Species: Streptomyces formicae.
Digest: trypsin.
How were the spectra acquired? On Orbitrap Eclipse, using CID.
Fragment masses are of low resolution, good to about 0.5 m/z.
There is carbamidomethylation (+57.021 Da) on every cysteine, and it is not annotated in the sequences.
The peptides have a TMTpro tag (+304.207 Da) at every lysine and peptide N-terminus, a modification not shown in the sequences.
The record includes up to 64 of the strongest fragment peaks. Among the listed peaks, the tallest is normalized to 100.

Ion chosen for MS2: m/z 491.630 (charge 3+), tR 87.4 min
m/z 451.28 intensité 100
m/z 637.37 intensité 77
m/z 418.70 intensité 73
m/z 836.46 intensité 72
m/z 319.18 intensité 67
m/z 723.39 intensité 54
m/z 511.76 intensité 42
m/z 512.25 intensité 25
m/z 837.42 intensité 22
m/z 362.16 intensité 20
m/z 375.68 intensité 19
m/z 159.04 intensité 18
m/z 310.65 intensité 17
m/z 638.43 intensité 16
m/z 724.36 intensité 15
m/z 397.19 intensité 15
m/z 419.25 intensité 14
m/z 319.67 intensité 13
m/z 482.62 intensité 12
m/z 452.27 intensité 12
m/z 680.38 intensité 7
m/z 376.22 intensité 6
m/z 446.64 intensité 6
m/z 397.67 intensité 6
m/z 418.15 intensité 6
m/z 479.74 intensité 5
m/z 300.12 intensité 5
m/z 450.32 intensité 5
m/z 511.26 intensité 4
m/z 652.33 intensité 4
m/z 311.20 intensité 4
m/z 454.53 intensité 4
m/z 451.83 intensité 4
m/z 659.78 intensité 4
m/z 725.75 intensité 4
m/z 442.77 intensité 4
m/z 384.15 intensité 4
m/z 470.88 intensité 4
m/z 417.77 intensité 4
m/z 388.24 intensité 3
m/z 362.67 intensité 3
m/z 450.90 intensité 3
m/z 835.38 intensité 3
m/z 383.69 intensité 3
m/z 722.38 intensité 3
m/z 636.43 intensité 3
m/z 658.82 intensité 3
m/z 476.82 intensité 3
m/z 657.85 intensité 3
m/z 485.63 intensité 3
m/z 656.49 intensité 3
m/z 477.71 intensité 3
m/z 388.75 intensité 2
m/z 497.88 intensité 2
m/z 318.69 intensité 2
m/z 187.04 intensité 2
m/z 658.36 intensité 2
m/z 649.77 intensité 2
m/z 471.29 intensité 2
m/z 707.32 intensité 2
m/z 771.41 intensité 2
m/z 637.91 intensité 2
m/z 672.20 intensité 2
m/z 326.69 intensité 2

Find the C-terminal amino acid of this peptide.
The residue is lysine (K).

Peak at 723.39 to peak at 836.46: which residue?
Observed 113.07, residue mass 113.08, matched to leucine or isoleucine (L/I).

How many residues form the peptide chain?
7 residues in total.

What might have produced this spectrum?
EFAALWK
Probability: 95%

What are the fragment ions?
imm(W) 159.04 | y(2)^2+ 319.18 | b(4)^2+ 362.16 | y(3)^2+ 375.68 | b(5)^2+ 418.70 | y(1) 451.28 | b(6)^2+ 511.76 | y(2) 637.37 | b(3) 652.33 | b(4) 723.39 | b(4) isotope 724.36 | b(5) 836.46 | b(5) isotope 837.42

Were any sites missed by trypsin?
The peptide contains none.

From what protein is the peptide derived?
Dihydrofolate reductase (KY5_7558, A0A291QM35), residues 74 to 80.

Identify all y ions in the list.
y1, y2 and y3.

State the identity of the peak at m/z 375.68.
m/z 375.68 is labelled y(3)^2+, which refers to the last 3 residues (LWK), charge 2+.